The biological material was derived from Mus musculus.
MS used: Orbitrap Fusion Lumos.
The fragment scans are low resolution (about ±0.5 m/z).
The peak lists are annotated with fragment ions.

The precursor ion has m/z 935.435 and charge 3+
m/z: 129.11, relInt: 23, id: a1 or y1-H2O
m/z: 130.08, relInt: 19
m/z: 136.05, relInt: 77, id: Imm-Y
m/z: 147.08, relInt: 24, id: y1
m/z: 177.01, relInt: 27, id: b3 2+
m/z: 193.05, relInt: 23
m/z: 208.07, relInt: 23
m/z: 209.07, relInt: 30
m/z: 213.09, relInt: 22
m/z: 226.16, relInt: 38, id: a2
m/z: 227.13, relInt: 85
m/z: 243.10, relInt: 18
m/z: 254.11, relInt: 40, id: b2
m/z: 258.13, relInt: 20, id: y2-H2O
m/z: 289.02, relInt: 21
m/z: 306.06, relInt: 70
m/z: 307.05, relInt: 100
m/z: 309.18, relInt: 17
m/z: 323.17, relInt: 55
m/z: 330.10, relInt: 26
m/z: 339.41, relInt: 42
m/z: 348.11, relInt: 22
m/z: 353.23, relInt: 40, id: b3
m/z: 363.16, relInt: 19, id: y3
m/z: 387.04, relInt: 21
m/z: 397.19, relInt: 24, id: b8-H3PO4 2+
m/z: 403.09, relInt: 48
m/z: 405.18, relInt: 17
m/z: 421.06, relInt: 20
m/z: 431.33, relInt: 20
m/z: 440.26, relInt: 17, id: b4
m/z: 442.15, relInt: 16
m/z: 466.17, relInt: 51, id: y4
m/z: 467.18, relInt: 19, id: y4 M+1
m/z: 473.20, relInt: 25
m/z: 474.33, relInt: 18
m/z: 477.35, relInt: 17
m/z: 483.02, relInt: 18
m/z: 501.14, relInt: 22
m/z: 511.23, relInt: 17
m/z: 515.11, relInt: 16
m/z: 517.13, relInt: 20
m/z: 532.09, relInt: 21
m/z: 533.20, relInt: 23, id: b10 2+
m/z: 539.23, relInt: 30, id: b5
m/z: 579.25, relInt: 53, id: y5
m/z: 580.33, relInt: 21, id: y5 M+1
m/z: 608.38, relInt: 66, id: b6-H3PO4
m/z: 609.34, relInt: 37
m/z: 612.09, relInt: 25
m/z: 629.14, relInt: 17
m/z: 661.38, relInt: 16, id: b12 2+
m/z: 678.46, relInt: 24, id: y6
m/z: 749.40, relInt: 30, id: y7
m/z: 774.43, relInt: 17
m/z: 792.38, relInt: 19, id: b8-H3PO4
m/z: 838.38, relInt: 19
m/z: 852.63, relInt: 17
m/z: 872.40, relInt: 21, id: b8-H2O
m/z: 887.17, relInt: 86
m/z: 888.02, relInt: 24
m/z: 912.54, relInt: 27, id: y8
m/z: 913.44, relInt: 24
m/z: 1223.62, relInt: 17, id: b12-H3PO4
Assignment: RPVSVS[Phospho]PSSSQEISENQYAVICSEK
Confidence: likely
Alternative assignments: RPVSVSPSS[Phospho]SQEISENQYAVICSEK (long shot); RPVSVSPS[Phospho]SSQEISENQYAVICSEK (long shot); RPVSVSPSSS[Phospho]QEISENQYAVICSEK (long shot)
Localization is not certain.
Protein: Syntaxin-binding protein 5 (Stxbp5, Q8K400)
Residues: 898-922